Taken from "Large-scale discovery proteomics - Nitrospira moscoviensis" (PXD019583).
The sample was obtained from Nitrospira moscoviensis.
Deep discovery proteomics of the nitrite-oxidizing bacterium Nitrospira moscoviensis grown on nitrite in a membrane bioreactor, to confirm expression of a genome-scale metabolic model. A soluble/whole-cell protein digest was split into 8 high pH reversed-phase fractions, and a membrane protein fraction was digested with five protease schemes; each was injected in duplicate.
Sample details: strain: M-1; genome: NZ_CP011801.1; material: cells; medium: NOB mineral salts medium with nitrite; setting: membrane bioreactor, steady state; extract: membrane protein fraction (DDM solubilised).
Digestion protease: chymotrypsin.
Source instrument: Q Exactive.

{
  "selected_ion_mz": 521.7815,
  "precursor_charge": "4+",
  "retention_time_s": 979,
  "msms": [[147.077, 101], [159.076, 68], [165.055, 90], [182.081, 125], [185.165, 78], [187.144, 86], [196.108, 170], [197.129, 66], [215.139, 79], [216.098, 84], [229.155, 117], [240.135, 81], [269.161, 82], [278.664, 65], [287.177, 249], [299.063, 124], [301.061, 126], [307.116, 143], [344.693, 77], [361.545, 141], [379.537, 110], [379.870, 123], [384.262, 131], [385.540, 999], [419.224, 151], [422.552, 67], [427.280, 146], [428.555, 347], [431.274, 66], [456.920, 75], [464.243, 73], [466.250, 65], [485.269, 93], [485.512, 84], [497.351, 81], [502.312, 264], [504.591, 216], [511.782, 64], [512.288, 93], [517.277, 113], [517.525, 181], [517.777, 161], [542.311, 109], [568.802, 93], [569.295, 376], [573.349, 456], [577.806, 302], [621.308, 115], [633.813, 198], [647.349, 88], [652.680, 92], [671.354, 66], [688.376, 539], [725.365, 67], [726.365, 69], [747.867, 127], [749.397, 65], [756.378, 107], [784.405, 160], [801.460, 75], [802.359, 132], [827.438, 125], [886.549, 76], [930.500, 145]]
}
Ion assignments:
* 385.54 = b9^3
* 688.38 = y6
* 573.35 = y5
* 569.30 = b9-17^2
* 428.56 = b10^3
* 577.81 = b9^2
* 502.31 = y4
* 287.18 = y5^2
* 504.59 = b12^3
* 633.81 = b10-17^2
* 517.53 = precursor-17^4
* 517.78 = precursor-17^4 13C
* 419.22 = b6-18^2
* 427.28 = int AARK
* 930.50 = y8
* 747.87 = b12-17^2
* 517.28 = precursor-18^4
* 756.38 = b12^2
* 147.08 = y1
* 568.80 = b9-18^2
* 344.69 = y6^2
* 801.46 = y7
* 431.27 = y3
* 671.35 = y6-17
* 466.25 = b11^3
* 278.66 = y5-17^2
* 511.78 = b8-17^2
Best hit: ERERQRLADELDAARKQ
P(correct): 0.90
Runners-up: none close
Modified residues: none
Precursor error: +4.1 ppm
Share of listed intensity explained: 61%
Taxon: Nitrospira moscoviensis
Measured neutral mass: 2083.097 Da
Peptide ends: one end was not made by the enzyme
Order taken from the database: E1-D9, R15-K16